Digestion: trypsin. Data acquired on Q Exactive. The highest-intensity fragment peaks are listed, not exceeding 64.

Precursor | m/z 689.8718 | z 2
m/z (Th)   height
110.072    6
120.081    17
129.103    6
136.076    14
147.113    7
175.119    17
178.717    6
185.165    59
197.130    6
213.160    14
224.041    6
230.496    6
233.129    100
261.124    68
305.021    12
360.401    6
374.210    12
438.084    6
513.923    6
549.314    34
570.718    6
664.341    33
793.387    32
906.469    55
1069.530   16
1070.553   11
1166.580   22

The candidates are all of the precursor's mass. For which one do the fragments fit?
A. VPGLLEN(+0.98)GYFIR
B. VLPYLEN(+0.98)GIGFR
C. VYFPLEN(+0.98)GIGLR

B

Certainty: 0.99
Identified fragments: {"175.119": "y(1)", "549.314": "y(5)", "664.341": "y(6)", "793.387": "y(7)", "906.469": "y(8)", "1069.530": "y(9)", "1166.580": "y(10)", "213.160": "b(2)", "185.165": "a(2)", "233.129": "internal PY-CO", "261.124": "internal PY", "374.210": "internal LPY", "120.081": "immonium F", "136.076": "immonium Y"}